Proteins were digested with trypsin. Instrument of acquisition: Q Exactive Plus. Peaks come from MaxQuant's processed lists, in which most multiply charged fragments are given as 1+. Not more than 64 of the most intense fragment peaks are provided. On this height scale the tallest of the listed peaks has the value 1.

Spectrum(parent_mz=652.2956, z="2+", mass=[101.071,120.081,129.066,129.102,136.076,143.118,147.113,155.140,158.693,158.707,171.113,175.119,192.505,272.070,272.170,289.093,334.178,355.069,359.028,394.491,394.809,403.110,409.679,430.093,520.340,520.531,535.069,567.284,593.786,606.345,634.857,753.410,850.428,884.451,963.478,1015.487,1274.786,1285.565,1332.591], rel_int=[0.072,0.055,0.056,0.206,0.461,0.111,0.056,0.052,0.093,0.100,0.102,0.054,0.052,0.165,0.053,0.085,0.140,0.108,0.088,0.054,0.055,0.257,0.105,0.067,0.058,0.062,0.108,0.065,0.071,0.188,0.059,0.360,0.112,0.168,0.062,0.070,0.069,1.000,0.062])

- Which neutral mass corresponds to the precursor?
  It is 1302.577 Da, since (m/z − 1.00728) × 2 gives that value.

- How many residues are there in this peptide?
  11 residues.

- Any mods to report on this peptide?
  Reportable modification: yes; carbamidomethylation on C2.

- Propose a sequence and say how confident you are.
    QC[+57.0215]MMFSATLSK (secure, 99%)

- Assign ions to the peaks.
  753.41	y7
403.11	b3-NH3
129.10	y1-H2O
606.35	y6
884.45	y8
272.07	b2-NH3
289.09	b2
101.07	a1
1015.49	y9
147.11	y1
120.08	Imm-F

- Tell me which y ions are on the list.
  y1, y6, y7, y8 and y9.

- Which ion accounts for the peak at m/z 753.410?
  The signal at m/z 753.410 is annotated y7: the last 7 residues (FSATLSK), charge 1+.

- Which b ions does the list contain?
  b2.